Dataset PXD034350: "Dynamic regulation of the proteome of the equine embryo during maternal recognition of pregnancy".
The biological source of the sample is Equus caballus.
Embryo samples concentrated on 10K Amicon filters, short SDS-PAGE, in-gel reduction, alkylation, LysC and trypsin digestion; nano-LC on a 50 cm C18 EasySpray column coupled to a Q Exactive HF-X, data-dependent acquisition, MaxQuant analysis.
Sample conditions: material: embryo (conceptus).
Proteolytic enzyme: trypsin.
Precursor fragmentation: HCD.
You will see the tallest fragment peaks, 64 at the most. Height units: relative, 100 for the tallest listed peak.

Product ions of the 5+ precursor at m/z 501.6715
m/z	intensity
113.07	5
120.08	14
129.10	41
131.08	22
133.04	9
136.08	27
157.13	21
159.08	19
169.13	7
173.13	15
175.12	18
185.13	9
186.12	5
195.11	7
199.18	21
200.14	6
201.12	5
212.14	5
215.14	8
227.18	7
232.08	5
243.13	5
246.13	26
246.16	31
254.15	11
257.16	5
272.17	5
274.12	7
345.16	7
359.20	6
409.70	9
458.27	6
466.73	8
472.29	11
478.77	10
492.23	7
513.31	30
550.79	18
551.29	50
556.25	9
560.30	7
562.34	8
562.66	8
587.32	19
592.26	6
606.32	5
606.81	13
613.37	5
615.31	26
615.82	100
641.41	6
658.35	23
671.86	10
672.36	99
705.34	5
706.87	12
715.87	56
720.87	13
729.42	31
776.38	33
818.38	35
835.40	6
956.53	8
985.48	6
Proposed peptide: [+43.0058]-IMGPNYTPGKKEDLYLKPIQR
Est. probability: 0.40
Not ruled out: none in contention
Neutral mass: 2503.321 Da
Peak annotations: 175.12 is y1+ | 513.31 is y4+ | 257.16 is y4++ | 641.41 is y5+ | 562.34 is y14+++ | 345.16 is b3+ | 556.25 is b5+ | 615.82 is b11++ | 606.81 is b11-H2O++ | 129.10 is a1+ | 136.08 is Y immonium